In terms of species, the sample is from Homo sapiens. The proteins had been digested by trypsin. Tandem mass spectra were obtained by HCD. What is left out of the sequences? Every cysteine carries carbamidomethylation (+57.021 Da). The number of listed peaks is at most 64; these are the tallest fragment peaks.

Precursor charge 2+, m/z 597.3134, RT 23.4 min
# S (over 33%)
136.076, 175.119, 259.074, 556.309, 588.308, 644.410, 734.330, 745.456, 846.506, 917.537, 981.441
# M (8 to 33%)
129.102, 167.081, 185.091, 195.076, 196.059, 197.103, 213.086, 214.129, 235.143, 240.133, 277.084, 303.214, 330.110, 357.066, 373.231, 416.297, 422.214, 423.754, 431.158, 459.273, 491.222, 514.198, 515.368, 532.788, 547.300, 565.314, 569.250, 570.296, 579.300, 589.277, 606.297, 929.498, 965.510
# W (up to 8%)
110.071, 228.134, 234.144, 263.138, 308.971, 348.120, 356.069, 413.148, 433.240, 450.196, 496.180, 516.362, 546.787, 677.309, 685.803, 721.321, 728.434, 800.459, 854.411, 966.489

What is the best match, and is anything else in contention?
EM[Oxidation]ATTEVLKR [0.99]

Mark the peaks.
m/z 175.119: y1
m/z 213.086: b2-CH4SO
m/z 259.074: b2-H2O
m/z 277.084: b2
m/z 303.214: y2
m/z 330.110: b3-H2O
m/z 348.120: b3
m/z 373.231: y6++
m/z 416.297: y3
m/z 423.754: y7++
m/z 431.158: b4-H2O
m/z 459.273: y8++
m/z 515.368: y4
m/z 532.788: y9++
m/z 565.314: prec-CH4SO++
m/z 588.308: prec-H2O++
m/z 644.410: y5
m/z 728.434: y6-NH3
m/z 745.456: y6
m/z 846.506: y7
m/z 917.537: y8

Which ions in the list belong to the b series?
b2 and b3.

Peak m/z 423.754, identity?
Peak m/z 423.754 -> y7++: the last 7 residues (TTEVLKR), charge 2+.

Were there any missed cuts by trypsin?
Number missed: 1, directly after K9.